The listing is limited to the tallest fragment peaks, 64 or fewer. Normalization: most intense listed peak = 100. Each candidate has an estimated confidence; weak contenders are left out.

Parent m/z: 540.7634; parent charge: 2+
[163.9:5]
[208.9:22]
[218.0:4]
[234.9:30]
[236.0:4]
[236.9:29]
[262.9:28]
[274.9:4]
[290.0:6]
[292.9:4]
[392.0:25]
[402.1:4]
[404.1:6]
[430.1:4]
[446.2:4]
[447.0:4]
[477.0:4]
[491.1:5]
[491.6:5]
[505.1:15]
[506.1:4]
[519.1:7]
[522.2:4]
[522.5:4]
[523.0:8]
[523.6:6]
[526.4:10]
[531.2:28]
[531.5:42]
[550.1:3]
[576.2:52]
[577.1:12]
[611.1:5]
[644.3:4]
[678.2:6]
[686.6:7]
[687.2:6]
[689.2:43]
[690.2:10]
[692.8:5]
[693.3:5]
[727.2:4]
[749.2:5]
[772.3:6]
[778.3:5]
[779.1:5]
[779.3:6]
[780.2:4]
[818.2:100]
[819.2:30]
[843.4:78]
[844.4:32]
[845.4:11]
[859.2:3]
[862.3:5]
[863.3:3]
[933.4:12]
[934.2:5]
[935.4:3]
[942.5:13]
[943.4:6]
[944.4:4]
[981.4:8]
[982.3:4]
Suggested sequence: VYELGDEAGK
Assignment confidence: high
PTMs: none | Chemical formula: C47H73N11O18 | Mass error: -1.2 ppm | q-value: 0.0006 | Neutral mass: 1079.512 Da | Order taken from the database: A8-G9
What each peak is:
  234.9 a2
  262.9 b2
  274.9 y3
  392.0 b3
  404.1 y4
  477.0 a4
  491.1 y9^2
  505.1 b4
  506.1 b4 iso1
  519.1 y5
  531.5 p-H2O^2
  576.2 y6
  577.1 y6 iso1
  689.2 y7
  690.2 y7 iso1
  778.3 a7
  818.2 y8
  819.2 y8 iso1
  859.2 b8-H2O
  934.2 b9
  935.4 b9 iso1
  981.4 y9
  982.3 y9 iso1

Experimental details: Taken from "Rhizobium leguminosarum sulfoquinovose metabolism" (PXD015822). Sample: Rhizobium cf. leguminosarum. Recorded for this sample: material: whole cell lysate; treatment: sulfoquinovose. Proteins were proteolysed with trypsin. Mass spectrometer LTQ Orbitrap Elite, fragmentation CID. Expect fragment mass errors of up to 0.5 m/z.